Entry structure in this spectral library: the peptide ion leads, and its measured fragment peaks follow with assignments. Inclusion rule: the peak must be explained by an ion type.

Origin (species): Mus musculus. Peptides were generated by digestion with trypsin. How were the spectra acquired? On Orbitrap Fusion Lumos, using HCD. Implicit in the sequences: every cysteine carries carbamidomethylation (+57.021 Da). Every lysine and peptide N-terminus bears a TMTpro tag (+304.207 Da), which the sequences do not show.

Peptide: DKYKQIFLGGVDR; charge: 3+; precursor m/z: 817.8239
(136.076 : 144) "imm(Y)"
(175.119 : 999) "y1"
(305.215 : 288) "intact tag"
(420.241 : 251) "b1"
(503.259 : 174) "y5"
(616.341 : 87) "y6"
(763.413 : 195) "y7"
(788.486 : 132) "b5(2+)"
(876.489 : 89) "y8"
(1016.613 : 78) "y12(2+)"
(1017.116 : 110) "y12(2+) 13C"
Est. probability: 99%

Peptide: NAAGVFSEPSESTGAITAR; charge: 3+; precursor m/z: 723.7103
(120.081 : 387) "imm(F)"
(157.097 : 63) "internal-GV"
(175.119 : 107) "y1"
(185.092 : 63) "internal-PS"
(217.082 : 61) "internal-SE"
(305.215 : 91) "intact tag"
(347.204 : 74) "y3"
(419.258 : 95) "b1"
(460.289 : 58) "y4"
(490.295 : 161) "b2"
(545.282 : 87) "y11(2+)"
(561.333 : 202) "b3"
(588.348 : 133) "y6"
(618.354 : 999) "b4"
(689.426 : 117) "a5"
(717.423 : 730) "b5"
(776.428 : 269) "y8"
(864.491 : 123) "b6"
(905.471 : 152) "y9"
(933.513 : 87) "b7-H2O"
(951.523 : 66) "b7"
(992.503 : 259) "y10"
(1071.542 : 79) "y11-H2O"
(1080.568 : 126) "b8"
(1089.556 : 945) "y11"
(1305.628 : 89) "y13"
Est. probability: 99%

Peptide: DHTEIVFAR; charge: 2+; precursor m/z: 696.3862
(110.071 : 97) "imm(H)"
(175.119 : 333) "y1"
(305.215 : 106) "intact tag"
(376.197 : 97) "y3-NH3"
(385.193 : 121) "b4-H2O(2+)"
(394.199 : 525) "b4(2+)"
(420.242 : 241) "b1"
(450.742 : 183) "b5(2+)"
(557.303 : 73) "b2"
(605.379 : 206) "y5"
(734.421 : 120) "y6"
(787.394 : 125) "b4"
(835.467 : 99) "y7"
(900.474 : 114) "b5"
(972.527 : 999) "y8"
Est. probability: 99%